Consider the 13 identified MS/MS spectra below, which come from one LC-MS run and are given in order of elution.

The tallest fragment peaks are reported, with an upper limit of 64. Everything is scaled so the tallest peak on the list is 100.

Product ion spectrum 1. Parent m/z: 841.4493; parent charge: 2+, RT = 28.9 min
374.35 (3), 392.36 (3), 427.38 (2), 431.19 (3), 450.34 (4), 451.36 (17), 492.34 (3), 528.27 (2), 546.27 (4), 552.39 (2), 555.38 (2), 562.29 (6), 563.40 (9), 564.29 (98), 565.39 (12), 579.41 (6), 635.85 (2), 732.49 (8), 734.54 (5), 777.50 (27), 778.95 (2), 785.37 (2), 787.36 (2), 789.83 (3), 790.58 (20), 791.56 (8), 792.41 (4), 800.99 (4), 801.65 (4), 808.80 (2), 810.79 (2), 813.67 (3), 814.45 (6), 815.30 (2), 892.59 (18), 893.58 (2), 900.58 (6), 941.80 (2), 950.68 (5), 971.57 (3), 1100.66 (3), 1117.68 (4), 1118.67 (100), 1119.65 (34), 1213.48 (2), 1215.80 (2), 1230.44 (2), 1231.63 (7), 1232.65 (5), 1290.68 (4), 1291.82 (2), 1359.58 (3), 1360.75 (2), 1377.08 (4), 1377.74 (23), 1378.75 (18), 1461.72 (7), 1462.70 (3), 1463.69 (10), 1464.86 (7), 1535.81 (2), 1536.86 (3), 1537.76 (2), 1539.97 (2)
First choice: [iTRAQ8plex]-SGDPAC[Carbamidomethyl]PEIK[iTRAQ8plex] - 0.90
Formula: C58[13C]14H120N18[15N]2O23S; Precursor mass error: -7.5 ppm; From protein: Rap1 GTPase-activating protein (Rap1gap, A0A8I5ZN32); Residues: 729-738
Peak identities: 451.36 -> y1; 790.58 -> y4; 950.68 -> y5; 1118.67 -> y7; 1290.68 -> y9; 392.36 -> b1; 732.49 -> b5; 892.59 -> b6; 1231.63 -> b9; 1215.80 -> y8-H2O; 431.19 -> b2-H2O; 546.27 -> b3-H2O; 971.57 -> b7-H2O; 564.29 -> b3 or y2; 791.56 -> y4 M+1; 893.58 -> b6 M+1; 1119.65 -> y7 M+1; 1232.65 -> b9 M+1; 1291.82 -> y9 M+1

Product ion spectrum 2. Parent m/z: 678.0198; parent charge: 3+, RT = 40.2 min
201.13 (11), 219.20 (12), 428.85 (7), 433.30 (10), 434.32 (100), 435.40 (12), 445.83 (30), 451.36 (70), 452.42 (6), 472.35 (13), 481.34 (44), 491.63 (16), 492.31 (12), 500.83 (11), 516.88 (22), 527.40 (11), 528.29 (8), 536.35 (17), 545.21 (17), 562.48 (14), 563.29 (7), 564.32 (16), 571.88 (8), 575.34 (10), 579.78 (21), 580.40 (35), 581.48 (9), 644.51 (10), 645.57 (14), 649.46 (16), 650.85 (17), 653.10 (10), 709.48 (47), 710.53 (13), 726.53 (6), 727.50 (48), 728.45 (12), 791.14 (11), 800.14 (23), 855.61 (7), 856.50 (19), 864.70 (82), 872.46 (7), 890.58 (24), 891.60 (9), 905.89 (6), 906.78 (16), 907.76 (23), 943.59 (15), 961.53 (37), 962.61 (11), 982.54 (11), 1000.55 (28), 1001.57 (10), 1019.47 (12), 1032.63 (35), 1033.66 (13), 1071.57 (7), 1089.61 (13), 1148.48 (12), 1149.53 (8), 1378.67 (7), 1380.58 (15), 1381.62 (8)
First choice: [iTRAQ8plex]-EPPVYAAGSM[Oxidation]EEK[iTRAQ8plex] - 0.99
Formula: C75[13C]14H142N20[15N]2O29S; Precursor mass error: -3.4 ppm; From protein: Zinc finger protein 512 (Zfp512, A0A8I6A0X6); Residues: 149-161
Peak identities: 451.36 -> y1; 580.40 -> y2; 709.48 -> y3; 856.50 -> y4; 428.85 -> y4²⁺; 1000.55 -> y6; 500.83 -> y6²⁺; 1071.57 -> y7; 571.88 -> y8²⁺; 800.14 -> y12²⁺; 434.32 -> b1; 727.50 -> b4; 890.58 -> b5; 445.83 -> b5²⁺; 961.53 -> b6; 481.34 -> b6²⁺; 1032.63 -> b7; 516.88 -> b7²⁺; 1089.61 -> b8; 545.21 -> b8²⁺; 433.30 -> y1-H2O; 562.48 -> y2-H2O; 982.54 -> y6-H2O; 527.40 -> y7-H2O²⁺; 644.51 -> y9-H2O²⁺; 872.46 -> b5-H2O; 472.35 -> b6-H2O²⁺ or y5²⁺; 536.35 -> y7²⁺ or b8-H2O²⁺; 791.14 -> y12-H2O²⁺ or b12²⁺; 943.59 -> y5 or b6-H2O; 435.40 -> b1 M+1; 452.42 -> y1 M+1; 581.48 -> y2 M+1; 710.53 -> y3 M+1; 728.45 -> b4 M+1; 891.60 -> b5 M+1; 962.61 -> b6 M+1; 1001.57 -> y6 M+1; 1033.66 -> b7 M+1

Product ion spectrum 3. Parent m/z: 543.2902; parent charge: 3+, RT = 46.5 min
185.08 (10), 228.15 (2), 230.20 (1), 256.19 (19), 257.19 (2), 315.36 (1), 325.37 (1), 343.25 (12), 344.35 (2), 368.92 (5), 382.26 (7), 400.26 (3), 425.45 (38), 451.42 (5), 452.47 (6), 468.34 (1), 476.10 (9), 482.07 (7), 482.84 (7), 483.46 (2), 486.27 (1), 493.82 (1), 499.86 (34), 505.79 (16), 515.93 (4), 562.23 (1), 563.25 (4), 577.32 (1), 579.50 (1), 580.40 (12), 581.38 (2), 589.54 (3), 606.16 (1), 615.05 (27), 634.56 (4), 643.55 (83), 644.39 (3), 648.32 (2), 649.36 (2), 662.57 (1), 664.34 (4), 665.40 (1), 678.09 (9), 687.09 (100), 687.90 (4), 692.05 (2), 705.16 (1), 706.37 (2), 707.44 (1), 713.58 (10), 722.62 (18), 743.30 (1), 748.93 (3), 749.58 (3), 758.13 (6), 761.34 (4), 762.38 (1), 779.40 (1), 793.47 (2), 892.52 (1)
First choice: [Acetyl]-AAASGYTDLREK[iTRAQ8plex] - 0.99
Formula: C63[13C]7H114N19[15N]O24; Precursor mass error: -2.0 ppm; From protein: RNA demethylase ALKBH5 (Alkbh5, D3ZKD3); Residues: 2-13
Peak identities: 451.42 -> y1; 580.40 -> y2; 368.92 -> y3²⁺; 425.45 -> y4²⁺; 615.05 -> y7²⁺; 643.55 -> y8²⁺; 687.09 -> y9²⁺; 722.62 -> y10²⁺; 758.13 -> y11²⁺; 505.79 -> y11³⁺; 185.08 -> b2; 256.19 -> b3; 343.25 -> b4; 400.26 -> b5; 563.25 -> b6; 664.34 -> b7; 779.40 -> b8; 589.54 -> b11²⁺; 634.56 -> y8-H2O²⁺; 678.09 -> y9-H2O²⁺; 713.58 -> y10-H2O²⁺; 476.10 -> y10-H2O³⁺; 748.93 -> y11-H2O²⁺; 382.26 -> b5-H2O; 761.34 -> b8-H2O; 515.93 -> b10-H2O²⁺; 581.38 -> y2 M+1; 665.40 -> b7 M+1; 762.38 -> b8-H2O M+1

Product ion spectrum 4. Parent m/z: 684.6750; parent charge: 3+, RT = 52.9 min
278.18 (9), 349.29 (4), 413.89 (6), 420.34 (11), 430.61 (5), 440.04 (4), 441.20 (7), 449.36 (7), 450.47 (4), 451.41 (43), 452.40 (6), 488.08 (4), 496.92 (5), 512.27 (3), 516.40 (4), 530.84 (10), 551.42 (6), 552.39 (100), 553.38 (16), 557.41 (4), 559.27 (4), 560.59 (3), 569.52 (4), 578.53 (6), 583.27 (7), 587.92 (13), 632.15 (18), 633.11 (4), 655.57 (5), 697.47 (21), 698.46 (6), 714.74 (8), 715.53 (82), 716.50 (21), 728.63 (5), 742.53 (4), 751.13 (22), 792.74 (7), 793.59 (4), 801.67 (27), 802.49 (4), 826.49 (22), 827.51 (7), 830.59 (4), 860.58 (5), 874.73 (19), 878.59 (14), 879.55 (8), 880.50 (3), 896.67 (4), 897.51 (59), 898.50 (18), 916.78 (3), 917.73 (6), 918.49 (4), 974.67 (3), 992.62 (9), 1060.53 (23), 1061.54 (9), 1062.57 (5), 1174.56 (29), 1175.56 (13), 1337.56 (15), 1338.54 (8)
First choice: [iTRAQ8plex]-DYNEAYNYYTK[iTRAQ8plex] - 0.99
Formula: C80[13C]14H134N20[15N]2O29; Precursor mass error: -3.2 ppm; From protein: DnaJ homolog subfamily C member 7 (Dnajc7, A0A0G2K435); Residues: 128-138
Peak identities: 451.41 -> y1; 552.39 -> y2; 715.53 -> y3; 878.59 -> y4; 992.62 -> y5; 496.92 -> y5²⁺; 578.53 -> y6²⁺; 420.34 -> b1; 583.27 -> b2; 697.47 -> b3; 826.49 -> b4; 897.51 -> b5; 449.36 -> b5²⁺; 1060.53 -> b6; 530.84 -> b6²⁺; 1174.56 -> b7; 587.92 -> b7²⁺; 1337.56 -> b8; 751.13 -> b9²⁺; 801.67 -> b10²⁺; 860.58 -> y4-H2O; 452.40 -> y1 M+1; 553.38 -> y2 M+1; 716.50 -> y3 M+1; 827.51 -> b4 M+1; 898.50 -> b5 M+1; 1061.54 -> b6 M+1; 1175.56 -> b7 M+1; 1338.54 -> b8 M+1

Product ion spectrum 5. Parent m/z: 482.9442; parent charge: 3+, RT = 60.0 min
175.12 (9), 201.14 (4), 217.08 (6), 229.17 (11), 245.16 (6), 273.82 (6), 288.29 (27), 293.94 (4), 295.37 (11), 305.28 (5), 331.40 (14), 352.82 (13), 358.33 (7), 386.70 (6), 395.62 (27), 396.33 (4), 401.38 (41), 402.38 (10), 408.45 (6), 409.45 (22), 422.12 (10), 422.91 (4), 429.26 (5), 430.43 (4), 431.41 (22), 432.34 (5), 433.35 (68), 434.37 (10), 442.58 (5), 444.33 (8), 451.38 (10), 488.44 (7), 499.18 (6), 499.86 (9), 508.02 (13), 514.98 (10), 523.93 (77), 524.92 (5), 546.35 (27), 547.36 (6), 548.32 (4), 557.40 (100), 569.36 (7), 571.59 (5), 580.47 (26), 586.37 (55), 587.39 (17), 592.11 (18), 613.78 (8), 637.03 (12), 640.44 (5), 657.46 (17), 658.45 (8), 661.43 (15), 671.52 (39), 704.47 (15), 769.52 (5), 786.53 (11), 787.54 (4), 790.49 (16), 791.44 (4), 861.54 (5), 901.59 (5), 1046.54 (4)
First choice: [iTRAQ8plex]-QLDEANALLR - 0.99
Formula: C55[13C]7H107N18[15N]O20; Precursor mass error: -2.6 ppm; From protein: Rho-associated protein kinase 2 (Rock2, Q62868); Residues: 563-572
Peak identities: 175.12 -> y1; 288.29 -> y2; 401.38 -> y3; 586.37 -> y5; 293.94 -> y5²⁺; 657.46 -> y6; 786.53 -> y7; 901.59 -> y8; 451.38 -> y8²⁺; 508.02 -> y9²⁺; 433.35 -> b1; 546.35 -> b2; 661.43 -> b3; 331.40 -> b3²⁺; 790.49 -> b4; 861.54 -> b5; 431.41 -> b5²⁺; 488.44 -> b6²⁺; 1046.54 -> b7; 523.93 -> b7²⁺; 580.47 -> b8²⁺; 637.03 -> b9²⁺; 569.36 -> y5-NH3; 640.44 -> y6-NH3; 769.52 -> y7-NH3; 514.98 -> b7-H2O²⁺; 402.38 -> y3 M+1; 434.37 -> b1 M+1; 547.36 -> b2 M+1; 587.39 -> y5 M+1; 658.45 -> y6 M+1; 787.54 -> y7 M+1; 791.44 -> b4 M+1

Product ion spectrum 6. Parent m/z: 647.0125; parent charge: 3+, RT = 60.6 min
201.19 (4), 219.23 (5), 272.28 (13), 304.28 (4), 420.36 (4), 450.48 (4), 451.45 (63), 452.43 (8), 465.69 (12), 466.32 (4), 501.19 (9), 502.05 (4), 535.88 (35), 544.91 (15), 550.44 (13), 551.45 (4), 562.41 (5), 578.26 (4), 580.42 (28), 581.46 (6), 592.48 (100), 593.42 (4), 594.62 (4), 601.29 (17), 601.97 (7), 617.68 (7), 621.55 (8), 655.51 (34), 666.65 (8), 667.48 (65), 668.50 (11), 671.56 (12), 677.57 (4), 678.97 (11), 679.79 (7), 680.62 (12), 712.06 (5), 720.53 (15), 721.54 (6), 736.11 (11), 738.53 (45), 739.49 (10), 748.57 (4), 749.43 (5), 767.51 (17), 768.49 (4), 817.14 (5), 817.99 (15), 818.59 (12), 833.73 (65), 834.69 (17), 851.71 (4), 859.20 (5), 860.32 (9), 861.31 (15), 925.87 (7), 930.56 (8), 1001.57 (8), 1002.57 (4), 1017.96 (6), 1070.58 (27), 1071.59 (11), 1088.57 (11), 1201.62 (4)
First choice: [iTRAQ8plex]-DM[Oxidation]SLYASLASEK[iTRAQ8plex] - 0.99
Formula: C70[13C]14H139N19[15N]2O28S; Precursor mass error: -3.8 ppm; From protein: Microtubule-associated protein 1B (Map1b, P15205); Residues: 1751-1762
Peak identities: 451.45 -> y1; 580.42 -> y2; 667.48 -> y3; 738.53 -> y4; 851.71 -> y5; 420.36 -> b1; 767.51 -> b4; 930.56 -> b5; 1001.57 -> b6; 501.19 -> b6²⁺; 1088.57 -> b7; 544.91 -> b7²⁺; 1201.62 -> b8; 601.29 -> b8²⁺; 680.62 -> b10²⁺; 562.41 -> y2-H2O; 720.53 -> y4-H2O; 749.43 -> b4-H2O; 1070.58 -> b7-H2O; 535.88 -> b7-H2O²⁺; 592.48 -> b8-H2O²⁺; 671.56 -> b10-H2O²⁺; 736.11 -> b11-H2O²⁺; 452.43 -> y1 M+1; 581.46 -> y2 M+1; 668.50 -> y3 M+1; 768.49 -> b4 M+1; 1002.57 -> b6 M+1; 1071.59 -> b7-H2O M+1

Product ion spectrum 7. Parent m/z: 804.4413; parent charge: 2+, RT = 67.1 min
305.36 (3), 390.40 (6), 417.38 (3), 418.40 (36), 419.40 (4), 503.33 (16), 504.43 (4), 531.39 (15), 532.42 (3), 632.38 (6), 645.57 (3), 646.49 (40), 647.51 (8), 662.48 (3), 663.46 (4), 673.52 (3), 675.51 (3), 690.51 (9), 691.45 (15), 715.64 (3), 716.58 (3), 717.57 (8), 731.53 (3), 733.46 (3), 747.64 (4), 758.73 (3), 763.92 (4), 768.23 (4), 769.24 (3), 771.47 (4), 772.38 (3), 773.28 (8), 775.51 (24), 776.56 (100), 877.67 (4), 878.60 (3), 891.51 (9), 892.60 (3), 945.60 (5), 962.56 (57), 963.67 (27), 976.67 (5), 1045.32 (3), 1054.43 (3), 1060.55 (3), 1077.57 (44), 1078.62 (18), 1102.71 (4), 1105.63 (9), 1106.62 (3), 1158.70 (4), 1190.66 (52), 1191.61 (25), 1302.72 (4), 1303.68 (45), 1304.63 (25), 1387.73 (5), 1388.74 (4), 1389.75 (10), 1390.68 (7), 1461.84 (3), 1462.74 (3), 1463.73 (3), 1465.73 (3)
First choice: [iTRAQ8plex]-LIDAC[Carbamidomethyl]VENTLR - 0.99
Formula: C61[13C]7H118N19[15N]O22S; Precursor mass error: +1.6 ppm; From protein: Phospholipid-transporting ATPase ABCA3 (Abca3, A0A0G2K1Q8); Residues: 1490-1500
Peak identities: 503.33 -> y4; 632.38 -> y5; 731.53 -> y6; 891.51 -> y7; 962.56 -> y8; 1077.57 -> y9; 1190.66 -> y10; 418.40 -> b1; 531.39 -> b2; 646.49 -> b3; 717.57 -> b4; 877.67 -> b5; 976.67 -> b6; 1105.63 -> b7; 945.60 -> y8-NH3; 1060.55 -> y9-NH3; 1302.72 -> b9-H2O; 1303.68 -> b9-NH3; 390.40 -> a1; 419.40 -> b1 M+1; 504.43 -> y4 M+1; 532.42 -> b2 M+1; 647.51 -> b3 M+1; 892.60 -> y7 M+1; 963.67 -> y8 M+1; 1078.62 -> y9 M+1; 1106.62 -> b7 M+1; 1191.61 -> y10 M+1; 1304.63 -> b9-NH3 M+1

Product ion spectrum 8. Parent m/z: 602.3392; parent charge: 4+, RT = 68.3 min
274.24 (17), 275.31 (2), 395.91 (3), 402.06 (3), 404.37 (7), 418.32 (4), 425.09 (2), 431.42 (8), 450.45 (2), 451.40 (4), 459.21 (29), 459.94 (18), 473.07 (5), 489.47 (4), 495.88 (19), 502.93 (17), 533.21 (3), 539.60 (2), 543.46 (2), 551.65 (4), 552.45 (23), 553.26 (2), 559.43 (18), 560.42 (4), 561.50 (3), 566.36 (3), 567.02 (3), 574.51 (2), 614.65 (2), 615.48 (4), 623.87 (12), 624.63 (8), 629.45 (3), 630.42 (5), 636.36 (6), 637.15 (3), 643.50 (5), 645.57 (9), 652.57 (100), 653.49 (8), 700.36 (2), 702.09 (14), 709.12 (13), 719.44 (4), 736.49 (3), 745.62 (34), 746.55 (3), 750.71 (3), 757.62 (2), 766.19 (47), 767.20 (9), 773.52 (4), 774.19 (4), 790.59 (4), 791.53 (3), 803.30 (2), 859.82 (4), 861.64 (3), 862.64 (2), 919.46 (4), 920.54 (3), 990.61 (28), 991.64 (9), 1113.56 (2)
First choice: [iTRAQ8plex]-VSLDAAELGEISDIHTK[iTRAQ8plex] - 0.99
Formula: C91[13C]14H176N26[15N]2O35; Precursor mass error: +0.6 ppm; From protein: Serine/threonine-protein kinase TBK1 (Tbk1, D4A7D3); Residues: 488-504
Peak identities: 451.40 -> y1; 552.45 -> y2; 459.21 -> y5²⁺; 502.93 -> y6²⁺; 559.43 -> y7²⁺; 623.87 -> y8²⁺; 652.57 -> y9²⁺; 709.12 -> y10²⁺; 404.37 -> b1; 719.44 -> b4; 790.59 -> b5; 861.64 -> b6; 431.42 -> b6²⁺; 990.61 -> b7; 495.88 -> b7²⁺; 645.57 -> b10²⁺; 702.09 -> b11²⁺; 745.62 -> b12²⁺; 553.26 -> y2 M+1; 862.64 -> b6 M+1; 991.64 -> b7 M+1

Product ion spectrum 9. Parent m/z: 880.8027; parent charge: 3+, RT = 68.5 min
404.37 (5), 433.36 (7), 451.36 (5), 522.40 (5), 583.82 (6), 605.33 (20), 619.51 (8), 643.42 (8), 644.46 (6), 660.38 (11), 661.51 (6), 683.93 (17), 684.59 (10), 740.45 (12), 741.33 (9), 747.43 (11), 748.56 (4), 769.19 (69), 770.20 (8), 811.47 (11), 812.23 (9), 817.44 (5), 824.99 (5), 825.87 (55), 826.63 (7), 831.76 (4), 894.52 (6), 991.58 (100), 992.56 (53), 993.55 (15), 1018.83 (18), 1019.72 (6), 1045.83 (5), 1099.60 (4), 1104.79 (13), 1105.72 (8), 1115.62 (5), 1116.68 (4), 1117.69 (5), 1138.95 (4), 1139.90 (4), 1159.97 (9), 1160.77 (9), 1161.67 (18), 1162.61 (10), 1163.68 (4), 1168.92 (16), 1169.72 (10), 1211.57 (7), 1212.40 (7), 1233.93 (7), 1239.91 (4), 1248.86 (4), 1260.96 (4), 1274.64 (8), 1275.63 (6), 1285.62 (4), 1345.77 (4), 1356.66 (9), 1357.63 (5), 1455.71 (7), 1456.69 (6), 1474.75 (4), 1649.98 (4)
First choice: [iTRAQ8plex]-QGDK[iTRAQ8plex]EAELGLPFSPLC[Carbamidomethyl]DR - 0.99
Formula: C101[13C]14H186N30[15N]2O36S; Precursor mass error: +0.9 ppm
Peak identities: 660.38 -> y5; 747.43 -> y6; 894.52 -> y7; 991.58 -> y8; 1161.67 -> y10; 1274.64 -> y11; 1474.75 -> y13; 1018.83 -> y15²⁺; 1104.79 -> y17²⁺; 433.36 -> b1; 605.33 -> b3; 619.51 -> b6²⁺; 683.93 -> b7²⁺; 740.45 -> b8²⁺; 769.19 -> b9²⁺; 1649.98 -> b10; 825.87 -> b10²⁺; 1233.93 -> b17²⁺; 643.42 -> y5-NH3; 661.51 -> y5 M+1; 748.56 -> y6 M+1; 992.56 -> y8 M+1; 1162.61 -> y10 M+1; 1275.63 -> y11 M+1

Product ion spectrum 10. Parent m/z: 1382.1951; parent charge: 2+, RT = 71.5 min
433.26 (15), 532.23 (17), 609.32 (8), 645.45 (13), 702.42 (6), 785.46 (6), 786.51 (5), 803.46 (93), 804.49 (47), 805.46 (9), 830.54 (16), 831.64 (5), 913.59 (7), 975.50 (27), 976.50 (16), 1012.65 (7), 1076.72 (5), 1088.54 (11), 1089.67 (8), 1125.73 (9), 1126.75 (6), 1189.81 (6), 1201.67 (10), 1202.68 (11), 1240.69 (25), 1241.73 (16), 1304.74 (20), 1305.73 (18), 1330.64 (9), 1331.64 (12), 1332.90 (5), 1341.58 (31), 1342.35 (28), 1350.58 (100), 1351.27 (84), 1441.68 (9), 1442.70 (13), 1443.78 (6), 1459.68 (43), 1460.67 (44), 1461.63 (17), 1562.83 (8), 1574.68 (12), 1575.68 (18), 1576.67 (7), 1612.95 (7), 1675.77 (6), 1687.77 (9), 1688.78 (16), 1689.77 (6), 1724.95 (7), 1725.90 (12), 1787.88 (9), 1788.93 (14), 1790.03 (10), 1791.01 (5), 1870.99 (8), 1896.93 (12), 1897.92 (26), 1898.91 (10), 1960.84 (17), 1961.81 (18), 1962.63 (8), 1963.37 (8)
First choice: [iTRAQ8plex]-QVLGQM[Oxidation]VIDEELLGDGHSYSPR - 0.99
Formula: C112[13C]7H191N32[15N]O40S; Precursor mass error: -3.5 ppm; From protein: Proteasome subunit beta type-4 (Psmb4, G3V8U9); Residues: 185-206
Peak identities: 609.32 -> y5; 803.46 -> y7; 975.50 -> y9; 1088.54 -> y10; 1201.67 -> y11; 1330.64 -> y12; 1459.68 -> y13; 1574.68 -> y14; 1687.77 -> y15; 433.26 -> b1; 532.23 -> b2; 645.45 -> b3; 702.42 -> b4; 830.54 -> b5; 1076.72 -> b7; 1189.81 -> b8; 1304.74 -> b9; 1562.83 -> b11; 1675.77 -> b12; 1788.93 -> b13; 785.46 -> y7-H2O; 1441.68 -> y13-H2O; 1442.70 -> y13-NH3; 804.49 -> y7 M+1; 831.64 -> b5 M+1; 976.50 -> y9 M+1; 1089.67 -> y10 M+1; 1305.73 -> b9 M+1; 1443.78 -> y13-NH3 M+1; 1460.67 -> y13 M+1; 1790.03 -> b13 M+1

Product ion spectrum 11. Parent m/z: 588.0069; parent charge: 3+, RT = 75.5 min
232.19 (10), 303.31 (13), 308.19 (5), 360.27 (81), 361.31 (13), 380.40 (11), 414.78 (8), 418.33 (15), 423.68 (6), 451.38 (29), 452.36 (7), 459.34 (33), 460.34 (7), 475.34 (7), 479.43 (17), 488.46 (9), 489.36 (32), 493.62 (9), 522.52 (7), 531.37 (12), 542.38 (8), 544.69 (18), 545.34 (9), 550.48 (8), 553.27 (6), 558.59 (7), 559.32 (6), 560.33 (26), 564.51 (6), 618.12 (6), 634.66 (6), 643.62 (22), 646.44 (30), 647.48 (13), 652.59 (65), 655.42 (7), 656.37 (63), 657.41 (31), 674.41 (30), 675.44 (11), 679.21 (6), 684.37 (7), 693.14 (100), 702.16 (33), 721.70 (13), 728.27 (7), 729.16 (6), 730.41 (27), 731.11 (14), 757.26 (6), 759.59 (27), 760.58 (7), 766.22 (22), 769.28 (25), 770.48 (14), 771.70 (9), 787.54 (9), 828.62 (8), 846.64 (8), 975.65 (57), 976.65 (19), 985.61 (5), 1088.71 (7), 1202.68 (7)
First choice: [iTRAQ8plex]-LLDISELNTVGAGR - 0.99
Formula: C69[13C]7H132N21[15N]O25; Precursor mass error: +2.8 ppm; From protein: Wolf-Hirschhorn syndrome candidate 2 (Human) (Nelfa, Q5U2N1); Residues: 256-269
Peak identities: 232.19 -> y2; 303.31 -> y3; 360.27 -> y4; 459.34 -> y5; 560.33 -> y6; 674.41 -> y7; 787.54 -> y8; 418.33 -> b1; 531.37 -> b2; 646.44 -> b3; 759.59 -> b4; 380.40 -> b4²⁺; 846.64 -> b5; 975.65 -> b6; 488.46 -> b6²⁺; 1088.71 -> b7; 544.69 -> b7²⁺; 1202.68 -> b8; 652.59 -> b9²⁺; 702.16 -> b10²⁺; 730.41 -> b11²⁺; 766.22 -> b12²⁺; 542.38 -> y6-H2O; 985.61 -> y10-H2O; 828.62 -> b5-H2O; 643.62 -> b9-H2O²⁺; 693.14 -> b10-H2O²⁺; 721.70 -> b11-H2O²⁺; 361.31 -> y4 M+1; 460.34 -> y5 M+1; 647.48 -> b3 M+1; 675.44 -> y7 M+1; 760.58 -> b4 M+1; 976.65 -> b6 M+1

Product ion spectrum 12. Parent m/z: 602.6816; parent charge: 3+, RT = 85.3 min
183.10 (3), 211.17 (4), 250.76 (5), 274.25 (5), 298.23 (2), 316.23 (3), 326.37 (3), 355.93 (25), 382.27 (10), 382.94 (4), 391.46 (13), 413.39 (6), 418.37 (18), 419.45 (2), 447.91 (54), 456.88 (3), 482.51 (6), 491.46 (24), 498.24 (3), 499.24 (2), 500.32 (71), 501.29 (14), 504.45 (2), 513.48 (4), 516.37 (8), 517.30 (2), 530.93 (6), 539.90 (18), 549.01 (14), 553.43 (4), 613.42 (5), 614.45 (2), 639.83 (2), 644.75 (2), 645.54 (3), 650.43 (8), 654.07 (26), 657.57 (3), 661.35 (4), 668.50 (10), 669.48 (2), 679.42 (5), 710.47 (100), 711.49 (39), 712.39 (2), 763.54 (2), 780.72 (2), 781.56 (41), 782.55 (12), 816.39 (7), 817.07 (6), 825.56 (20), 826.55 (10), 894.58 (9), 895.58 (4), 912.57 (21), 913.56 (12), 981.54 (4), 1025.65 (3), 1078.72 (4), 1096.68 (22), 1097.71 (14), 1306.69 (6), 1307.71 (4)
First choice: [iTRAQ8plex]-LYSLLSDPIPEVR - 0.99
Formula: C76[13C]7H136N19[15N]O24; Precursor mass error: -0.7 ppm; From protein: Regulatory associated protein of MTOR, complex 1 (Rptor, D3ZDU2); Residues: 622-634
Peak identities: 274.25 -> y2; 500.32 -> y4; 250.76 -> y4²⁺; 710.47 -> y6; 355.93 -> y6²⁺; 825.56 -> y7; 413.39 -> y7²⁺; 912.57 -> y8; 456.88 -> y8²⁺; 1025.65 -> y9; 513.48 -> y9²⁺; 418.37 -> b1; 668.50 -> b3; 781.56 -> b4; 391.46 -> b4²⁺; 894.58 -> b5; 981.54 -> b6; 491.46 -> b6²⁺; 1096.68 -> b7; 549.01 -> b7²⁺; 1306.69 -> b9; 654.07 -> b9²⁺; 650.43 -> b3-H2O; 763.54 -> b4-H2O; 1078.72 -> b7-H2O; 539.90 -> b7-H2O²⁺; 553.43 -> a2; 447.91 -> b5²⁺ or y8-H2O²⁺; 419.45 -> b1 M+1; 501.29 -> y4 M+1; 669.48 -> b3 M+1; 711.49 -> y6 M+1; 782.55 -> b4 M+1; 826.55 -> y7 M+1; 895.58 -> b5 M+1; 913.56 -> y8 M+1; 1097.71 -> b7 M+1; 1307.71 -> b9 M+1

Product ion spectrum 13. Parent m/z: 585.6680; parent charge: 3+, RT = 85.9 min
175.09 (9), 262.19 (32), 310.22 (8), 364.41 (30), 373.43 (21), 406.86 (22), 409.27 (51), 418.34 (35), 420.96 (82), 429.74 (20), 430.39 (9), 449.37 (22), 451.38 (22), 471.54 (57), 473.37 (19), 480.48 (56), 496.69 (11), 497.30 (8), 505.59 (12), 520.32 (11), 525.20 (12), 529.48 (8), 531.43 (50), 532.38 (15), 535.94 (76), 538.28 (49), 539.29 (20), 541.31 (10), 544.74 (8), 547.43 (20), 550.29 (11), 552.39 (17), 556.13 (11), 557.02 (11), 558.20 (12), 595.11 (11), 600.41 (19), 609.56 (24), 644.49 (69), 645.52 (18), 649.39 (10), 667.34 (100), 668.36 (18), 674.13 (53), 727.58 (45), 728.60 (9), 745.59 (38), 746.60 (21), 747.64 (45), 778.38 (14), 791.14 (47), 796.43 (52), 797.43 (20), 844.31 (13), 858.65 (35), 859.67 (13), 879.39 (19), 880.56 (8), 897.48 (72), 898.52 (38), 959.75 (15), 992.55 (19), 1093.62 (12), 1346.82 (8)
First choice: [iTRAQ8plex]-LLLTLTEEEFSR - 0.90
Formula: C72[13C]7H131N18[15N]O25; Precursor mass error: +3.0 ppm; From protein: Bifunctional apoptosis regulator (Bfar, Q5PQN2); Residues: 214-225
Peak identities: 175.09 -> y1; 262.19 -> y2; 409.27 -> y3; 538.28 -> y4; 667.34 -> y5; 796.43 -> y6; 897.48 -> y7; 449.37 -> y7²⁺; 505.59 -> y8²⁺; 556.13 -> y9²⁺; 418.34 -> b1; 531.43 -> b2; 644.49 -> b3; 745.59 -> b4; 373.43 -> b4²⁺; 858.65 -> b5; 959.75 -> b6; 480.48 -> b6²⁺; 544.74 -> b7²⁺; 609.56 -> b8²⁺; 1346.82 -> b9; 674.13 -> b9²⁺; 747.64 -> b10²⁺; 791.14 -> b11²⁺; 520.32 -> y4-H2O; 649.39 -> y5-H2O; 778.38 -> y6-H2O; 879.39 -> y7-H2O; 992.55 -> y8-H2O; 547.43 -> y9-H2O²⁺; 727.58 -> b4-H2O; 471.54 -> b6-H2O²⁺; 535.94 -> b7-H2O²⁺; 600.41 -> b8-H2O²⁺; 532.38 -> b2 M+1; 539.29 -> y4 M+1; 645.52 -> b3 M+1; 668.36 -> y5 M+1; 728.60 -> b4-H2O M+1; 746.60 -> b4 M+1; 797.43 -> y6 M+1; 859.67 -> b5 M+1; 880.56 -> y7-H2O M+1; 898.52 -> y7 M+1

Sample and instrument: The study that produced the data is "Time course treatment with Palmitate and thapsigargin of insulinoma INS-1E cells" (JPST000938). The sample was sourced from Rattus rattus. Experimental condition: material: INS-1E insulinoma cells; strain: INS-1E. The sample was digested using trypsin. MS/MS on LTQ Orbitrap Velos, fragmentation by CID. Fragment m/z values are accurate only to about 0.5.